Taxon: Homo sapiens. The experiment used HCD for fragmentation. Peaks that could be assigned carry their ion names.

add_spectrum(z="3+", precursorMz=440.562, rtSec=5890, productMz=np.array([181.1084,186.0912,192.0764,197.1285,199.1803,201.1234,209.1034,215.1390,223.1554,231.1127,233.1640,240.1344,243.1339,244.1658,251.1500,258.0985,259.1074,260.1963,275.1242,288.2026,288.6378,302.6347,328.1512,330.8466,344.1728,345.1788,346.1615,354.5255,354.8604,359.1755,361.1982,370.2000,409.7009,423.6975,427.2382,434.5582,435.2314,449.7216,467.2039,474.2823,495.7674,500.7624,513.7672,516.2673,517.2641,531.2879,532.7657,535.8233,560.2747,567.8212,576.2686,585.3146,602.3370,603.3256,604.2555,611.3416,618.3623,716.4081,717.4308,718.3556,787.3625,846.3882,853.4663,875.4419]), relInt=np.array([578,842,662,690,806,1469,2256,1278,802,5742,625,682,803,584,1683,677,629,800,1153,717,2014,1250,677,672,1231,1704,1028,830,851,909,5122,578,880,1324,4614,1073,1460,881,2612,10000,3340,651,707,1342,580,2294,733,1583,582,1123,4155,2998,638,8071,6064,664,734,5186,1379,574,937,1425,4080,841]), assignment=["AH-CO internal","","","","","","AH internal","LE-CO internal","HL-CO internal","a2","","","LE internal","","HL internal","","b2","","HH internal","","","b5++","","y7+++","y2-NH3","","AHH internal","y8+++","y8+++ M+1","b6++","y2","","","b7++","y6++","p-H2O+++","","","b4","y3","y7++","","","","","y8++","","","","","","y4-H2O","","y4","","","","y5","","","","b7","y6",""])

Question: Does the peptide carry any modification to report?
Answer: Yes, the peptide carries cyclisation to pyroglutamate on the N-terminus.

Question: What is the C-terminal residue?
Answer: That is arginine (R).

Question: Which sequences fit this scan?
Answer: (pyro)-QFAHHLELWR
Probability correct: 99%
Alternatives: n/a